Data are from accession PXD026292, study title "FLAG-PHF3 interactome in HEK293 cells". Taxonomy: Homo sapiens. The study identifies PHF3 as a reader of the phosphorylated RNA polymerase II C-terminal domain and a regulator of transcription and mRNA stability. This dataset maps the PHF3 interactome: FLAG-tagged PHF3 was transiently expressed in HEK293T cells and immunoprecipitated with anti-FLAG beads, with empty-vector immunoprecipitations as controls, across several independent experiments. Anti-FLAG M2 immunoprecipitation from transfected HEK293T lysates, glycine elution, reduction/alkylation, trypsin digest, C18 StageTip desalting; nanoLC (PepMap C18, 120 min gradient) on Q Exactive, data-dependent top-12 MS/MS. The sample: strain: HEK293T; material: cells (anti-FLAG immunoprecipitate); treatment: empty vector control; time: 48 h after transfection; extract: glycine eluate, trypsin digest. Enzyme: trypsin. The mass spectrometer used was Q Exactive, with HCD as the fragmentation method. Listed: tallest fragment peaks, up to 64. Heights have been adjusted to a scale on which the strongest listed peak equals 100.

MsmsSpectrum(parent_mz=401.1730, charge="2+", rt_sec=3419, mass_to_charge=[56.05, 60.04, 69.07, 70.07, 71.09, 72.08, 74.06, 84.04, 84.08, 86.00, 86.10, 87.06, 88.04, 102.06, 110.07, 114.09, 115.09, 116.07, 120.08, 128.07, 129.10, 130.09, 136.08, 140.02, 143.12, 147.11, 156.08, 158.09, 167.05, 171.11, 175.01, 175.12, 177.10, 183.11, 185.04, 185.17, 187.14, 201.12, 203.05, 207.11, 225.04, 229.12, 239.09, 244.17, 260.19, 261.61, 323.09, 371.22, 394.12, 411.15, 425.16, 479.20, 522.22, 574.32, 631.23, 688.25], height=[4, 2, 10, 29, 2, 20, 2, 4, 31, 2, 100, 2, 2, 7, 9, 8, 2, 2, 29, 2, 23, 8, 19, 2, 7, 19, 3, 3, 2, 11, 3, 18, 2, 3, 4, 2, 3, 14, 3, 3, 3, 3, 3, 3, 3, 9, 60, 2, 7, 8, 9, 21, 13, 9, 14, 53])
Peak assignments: 175.12 = y1 +R; 411.15 = y3 +SC(mmts); 631.23 = y5 +GY; 688.25 = y6 +G; 171.11 = b2 +IG; 158.09 = y1-NH3; 394.12 = y3-NH3; 143.12 = a2; 60.04 = immonium S; 86.10 = immonium L/I; 136.08 = immonium Y
Top hit: IGGYSC(mmts)R (confidence 95%)
Calculated mass: 800.3309 Da | Backbone bonds with an ion: 4 of 6 | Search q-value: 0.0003 | Protein: Neurogenic locus notch homolog protein 2 (NOTCH2, Q04721) | Location: 1245-1251 | Organism: Homo sapiens | Observed mass: 800.331 Da | Residues whose order the peaks leave open: G3-Y4, S5-C6